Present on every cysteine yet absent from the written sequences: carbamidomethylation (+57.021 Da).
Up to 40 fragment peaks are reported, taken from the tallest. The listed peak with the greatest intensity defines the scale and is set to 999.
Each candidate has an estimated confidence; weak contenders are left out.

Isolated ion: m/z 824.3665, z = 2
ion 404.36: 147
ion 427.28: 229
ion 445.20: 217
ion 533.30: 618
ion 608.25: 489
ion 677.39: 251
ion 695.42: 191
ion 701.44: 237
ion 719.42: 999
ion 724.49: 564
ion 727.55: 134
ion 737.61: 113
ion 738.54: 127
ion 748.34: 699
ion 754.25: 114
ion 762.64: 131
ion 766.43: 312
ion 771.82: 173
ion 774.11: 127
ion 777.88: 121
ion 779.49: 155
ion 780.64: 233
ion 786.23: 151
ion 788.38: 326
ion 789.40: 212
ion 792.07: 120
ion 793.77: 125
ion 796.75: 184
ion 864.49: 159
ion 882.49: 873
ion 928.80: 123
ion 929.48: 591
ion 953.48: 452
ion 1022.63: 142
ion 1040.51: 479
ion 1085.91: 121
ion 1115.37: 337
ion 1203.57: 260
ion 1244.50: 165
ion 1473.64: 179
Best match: no confident match
Precursor neutral mass: 1646.718 Da

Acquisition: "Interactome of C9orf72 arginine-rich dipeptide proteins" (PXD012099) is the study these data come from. Sample: Drosophila melanogaster. Proteins were digested with trypsin. These are CID spectra acquired on LTQ Orbitrap Velos. Fragment m/z values are accurate only to about 0.5.